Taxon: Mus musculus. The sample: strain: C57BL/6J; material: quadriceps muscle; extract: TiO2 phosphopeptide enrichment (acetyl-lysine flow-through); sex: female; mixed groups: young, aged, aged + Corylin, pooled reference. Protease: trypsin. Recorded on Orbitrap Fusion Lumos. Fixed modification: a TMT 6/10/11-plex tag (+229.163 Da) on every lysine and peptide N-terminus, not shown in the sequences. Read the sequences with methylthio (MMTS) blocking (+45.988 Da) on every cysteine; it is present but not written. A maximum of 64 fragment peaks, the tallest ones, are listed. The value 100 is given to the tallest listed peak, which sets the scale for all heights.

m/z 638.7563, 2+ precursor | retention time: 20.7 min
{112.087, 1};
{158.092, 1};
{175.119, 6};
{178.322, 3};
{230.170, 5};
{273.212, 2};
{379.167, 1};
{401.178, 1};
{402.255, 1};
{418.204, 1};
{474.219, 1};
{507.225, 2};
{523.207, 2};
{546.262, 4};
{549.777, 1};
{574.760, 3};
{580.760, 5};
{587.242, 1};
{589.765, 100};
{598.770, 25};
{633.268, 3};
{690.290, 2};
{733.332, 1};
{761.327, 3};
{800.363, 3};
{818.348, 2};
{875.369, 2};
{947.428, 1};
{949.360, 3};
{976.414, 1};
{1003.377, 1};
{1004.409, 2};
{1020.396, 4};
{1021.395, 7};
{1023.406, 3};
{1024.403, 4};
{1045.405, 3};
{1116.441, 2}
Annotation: 175.119 = y1+, 418.204 = y4+, 546.262 = y6+, 379.167 = b1+, 507.225 = b3+, 158.092 = y1-NH3+, 401.178 = y4-NH3+, 800.363 = y10-H3PO4+, 633.268 = b5-H3PO4+, 690.290 = b6-H3PO4+, 761.327 = b7-H3PO4+, 818.348 = b8-H3PO4+, 875.369 = b9-H3PO4+, 1004.409 = b10-H3PO4+, 589.765 = parent-H3PO4++, 112.087 = immonium R-NH3, 230.170 = tag ion
Candidates, best first:
1. CGAGS[Phospho]GAGGER (prob. 0.99)
Mods: phosphorylation on S5; Calculated monoisotopic mass: 1275.4940 Da; Error: +3.2 ppm; Intensity explained: 65%; Cleavages seen: 5 of 10; Protein match: Alpha-1-syntrophin (Snta1, Q61234); Location: 17-27; Observed mass: 1275.498 Da; Residues the ladder does not order: G2-A3, G4-S5, G6-A7, G8-E10